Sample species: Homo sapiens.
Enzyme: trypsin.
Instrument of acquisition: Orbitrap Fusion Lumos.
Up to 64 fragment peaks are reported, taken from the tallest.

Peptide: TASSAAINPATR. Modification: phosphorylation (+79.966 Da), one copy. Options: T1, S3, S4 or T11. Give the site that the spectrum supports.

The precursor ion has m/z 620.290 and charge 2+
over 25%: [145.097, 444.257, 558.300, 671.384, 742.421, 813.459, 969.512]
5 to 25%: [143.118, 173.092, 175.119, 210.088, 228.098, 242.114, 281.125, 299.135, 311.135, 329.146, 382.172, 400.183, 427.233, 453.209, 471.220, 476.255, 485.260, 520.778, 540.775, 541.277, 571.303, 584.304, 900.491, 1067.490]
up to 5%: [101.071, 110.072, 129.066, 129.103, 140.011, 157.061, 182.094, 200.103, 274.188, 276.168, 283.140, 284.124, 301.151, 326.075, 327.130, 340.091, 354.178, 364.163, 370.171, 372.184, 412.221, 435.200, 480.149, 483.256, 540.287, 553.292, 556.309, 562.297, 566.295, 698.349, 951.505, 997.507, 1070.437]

The evidence from b3 at 340.091 and y9 at 900.491 fits S3 and not S4. The ion evidence from b2 at 173.092 and y10 at 1067.490 matches a modified S3 and not a modification on T1. With the modification on S3 there is a fit to y5 at 558.300, y6 at 671.384 and y7 at 742.421; with it on T11 there is not. S3 carries the modification: TAS[Phospho]SAAINPATR.

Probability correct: 0.99
Fragment matches: a2 at 145.097, b2 at 173.092, y1 at 175.119, b3-H3PO4 at 242.114, y2 at 276.168, internal NPA at 283.140, internal AS[Phospho]S at 326.075, b4-H3PO4 at 329.146, b3 at 340.091, b5-H3PO4 at 400.183, y4-NH3 at 427.233, y4 at 444.257, b6-H3PO4 at 471.220, b5-H2O at 480.149, y10-H3PO4^2+ at 485.260, y11-H3PO4^2+ at 520.778, y5-H2O at 540.287, y5-NH3 at 541.277, y5 at 558.300, precursor-H3PO4^2+ at 571.303, b7-H3PO4 at 584.304, y6 at 671.384, b8-H3PO4 at 698.349, y7 at 742.421, y8 at 813.459, y9 at 900.491, y10-H3PO4 at 969.512, y10 at 1067.490